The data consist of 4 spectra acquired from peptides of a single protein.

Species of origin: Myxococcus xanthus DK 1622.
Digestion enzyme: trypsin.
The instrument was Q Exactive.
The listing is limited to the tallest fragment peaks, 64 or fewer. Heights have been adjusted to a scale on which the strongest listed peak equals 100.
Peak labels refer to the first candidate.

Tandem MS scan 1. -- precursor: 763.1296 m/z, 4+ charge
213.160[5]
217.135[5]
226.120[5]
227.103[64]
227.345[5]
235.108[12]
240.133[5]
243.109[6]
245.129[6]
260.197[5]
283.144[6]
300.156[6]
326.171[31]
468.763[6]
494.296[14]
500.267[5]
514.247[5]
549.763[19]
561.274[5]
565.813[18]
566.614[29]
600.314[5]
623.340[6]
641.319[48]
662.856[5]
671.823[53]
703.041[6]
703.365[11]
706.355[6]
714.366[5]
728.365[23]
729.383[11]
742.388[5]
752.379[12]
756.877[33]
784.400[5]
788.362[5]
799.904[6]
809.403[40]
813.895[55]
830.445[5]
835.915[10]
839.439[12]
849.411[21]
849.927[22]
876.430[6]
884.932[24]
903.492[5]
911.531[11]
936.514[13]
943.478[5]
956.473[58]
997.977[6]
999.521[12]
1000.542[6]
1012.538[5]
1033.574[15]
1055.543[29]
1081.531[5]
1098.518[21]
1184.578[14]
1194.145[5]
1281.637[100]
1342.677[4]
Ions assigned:
y2 +LK 260.20
y4 +SF 494.30
y5 +E 623.34
y6 +E 752.38
y7 +G 809.40
y8 +F 956.47
y9 +V 1055.54
y10 +E 1184.58
y11 +P 1281.64
y11++ 641.32
b10++ 514.25
b11 +A 1098.52
b11++ 549.76
b13++ +PF 671.82
b14++ +I 728.37
b15++ +G 756.88
b16++ +N 813.90
b17++ +A 849.41
b17+++ 566.61
b18++ +A 884.93
b20++ +PE 997.98
b18-NH3++ 876.43
internal PF-CO 217.14
internal PE 227.10
internal SF 235.11
internal AAP 240.13
internal GNA 243.11
internal PF 245.13
internal PEV 326.17
internal PFIGNA 600.31
Call: KC(cam)ASVAAMAHAPFIGNAAPEVFGEESFLK
How sure: 99%

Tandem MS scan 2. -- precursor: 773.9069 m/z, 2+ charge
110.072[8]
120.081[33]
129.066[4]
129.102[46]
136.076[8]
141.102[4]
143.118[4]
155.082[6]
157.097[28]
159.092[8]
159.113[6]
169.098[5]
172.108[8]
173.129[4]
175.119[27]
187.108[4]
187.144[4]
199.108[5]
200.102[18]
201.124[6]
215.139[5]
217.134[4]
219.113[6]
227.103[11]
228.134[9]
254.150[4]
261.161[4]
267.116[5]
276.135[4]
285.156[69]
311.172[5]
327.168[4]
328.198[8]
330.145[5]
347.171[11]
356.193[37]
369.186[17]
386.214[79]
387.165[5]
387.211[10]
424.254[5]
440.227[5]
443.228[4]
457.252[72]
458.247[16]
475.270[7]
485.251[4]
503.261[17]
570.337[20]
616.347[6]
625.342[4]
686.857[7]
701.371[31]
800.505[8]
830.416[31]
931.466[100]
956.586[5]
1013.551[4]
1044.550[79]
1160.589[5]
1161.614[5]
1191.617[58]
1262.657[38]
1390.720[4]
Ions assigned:
y1 +R 175.12
y3 +PN 386.21
y4 +A 457.25
y5 +L 570.34
y6 +M 701.37
y7 +E 830.42
y8 +T 931.47
y9 +I 1044.55
y10 +F 1191.62
y11 +A 1262.66
y12 +Q 1390.72
b2 +GV 157.10
b3 +Q 285.16
b4 +A 356.19
b5 +F 503.26
b6 +I 616.35
y3-NH3 369.19
y4-NH3 440.23
y12-H2O++ 686.86
b5-H2O 485.25
a2 129.10
a4 328.20
a5 475.27
internal AP-CO 141.10
internal AP 169.10
internal QA-CO 172.11
internal IT-CO 187.14
internal QA 200.10
internal IT 215.14
internal AF 219.11
internal VQ 228.13
internal FI 261.16
internal QAF 347.17
Imm-F 120.08
Call: GVQAFITEMLAPNR
How sure: 99%

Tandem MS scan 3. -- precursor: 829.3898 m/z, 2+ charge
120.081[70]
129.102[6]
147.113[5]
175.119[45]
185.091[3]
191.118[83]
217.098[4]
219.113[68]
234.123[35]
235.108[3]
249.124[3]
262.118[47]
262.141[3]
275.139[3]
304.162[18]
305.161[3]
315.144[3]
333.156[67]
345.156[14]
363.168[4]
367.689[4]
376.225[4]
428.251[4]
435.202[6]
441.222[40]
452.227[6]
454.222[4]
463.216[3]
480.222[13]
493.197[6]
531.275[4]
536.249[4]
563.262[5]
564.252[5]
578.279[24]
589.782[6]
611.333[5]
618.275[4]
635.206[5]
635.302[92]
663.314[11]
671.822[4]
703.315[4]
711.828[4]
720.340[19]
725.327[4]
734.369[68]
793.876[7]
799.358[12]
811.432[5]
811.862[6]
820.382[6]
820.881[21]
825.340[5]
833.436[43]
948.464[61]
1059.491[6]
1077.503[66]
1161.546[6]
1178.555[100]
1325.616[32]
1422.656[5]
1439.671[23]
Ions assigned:
y1 +R 175.12
y2 +E 304.16
y3 +H 441.22
y4 +H 578.28
y5 +G 635.30
y6 +V 734.37
y7 +V 833.44
y8 +D 948.46
y9 +E 1077.50
y10 +T 1178.56
y10++ 589.78
y11 +F 1325.62
y11++ 663.31
y12 +N 1439.67
y12++ 720.34
y13++ +F 793.88
b2 +AF 219.11
b3 +N 333.16
b4 +F 480.22
b7 +TED 825.34
y5-NH3 618.28
y9-H2O 1059.49
y12-NH3 1422.66
y12-NH3++ 711.83
b3-H2O 315.14
b5-H2O 563.26
b5-NH3 564.25
a2 191.12
a3 305.16
a4 452.23
prec-H2O++ 820.38
prec-NH3++ 820.88
internal FN-CO 234.12
internal FT 249.12
internal FN 262.12
internal NFT-H2O 345.16
internal NFT 363.17
Imm-F 120.08
Call: AFNFTEDVVGHHER
How sure: 99%

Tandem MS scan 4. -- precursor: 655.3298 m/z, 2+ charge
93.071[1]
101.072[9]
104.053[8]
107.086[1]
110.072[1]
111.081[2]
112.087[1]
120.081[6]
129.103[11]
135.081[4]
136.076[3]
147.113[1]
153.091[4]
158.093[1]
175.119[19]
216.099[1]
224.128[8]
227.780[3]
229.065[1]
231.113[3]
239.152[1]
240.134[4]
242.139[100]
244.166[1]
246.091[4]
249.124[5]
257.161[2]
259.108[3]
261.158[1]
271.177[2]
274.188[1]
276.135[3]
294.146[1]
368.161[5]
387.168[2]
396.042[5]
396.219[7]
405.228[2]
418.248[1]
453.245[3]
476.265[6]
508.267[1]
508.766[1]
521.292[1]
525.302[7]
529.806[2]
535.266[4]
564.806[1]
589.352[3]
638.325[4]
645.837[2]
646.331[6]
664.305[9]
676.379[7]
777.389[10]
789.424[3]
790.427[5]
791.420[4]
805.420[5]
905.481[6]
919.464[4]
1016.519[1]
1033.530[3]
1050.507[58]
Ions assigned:
y1 +R 175.12
y4 +SSW 535.27
y5 +E 664.31
y6 +L 777.39
y7 +K 905.48
y7++ 453.25
y1-NH3 158.09
y8-NH3 1016.52
y8-H2O++ 508.27
y8-NH3++ 508.77
b2-H2O 259.11
b3-H2O 387.17
a2 249.12
prec-H2O++ 646.33
Imm-Q 101.07
Imm-R-NH3 112.09
Imm-F 120.08
Call: EFQKLESSWR
How sure: 99%

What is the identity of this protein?
Type VI secretion protein (MXAN_4808, Q1D304).

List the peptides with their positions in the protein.
GVQAFITEMLAPNR (44-57), EFQKLESSWR (90-99), KCASVAAMAHAPFIGNAAPEVFGEESFLK (179-207), AFNFTEDVVGHHER (260-273).

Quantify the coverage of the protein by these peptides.
The sequence coverage is 67 of 494 residues, equal to 14%.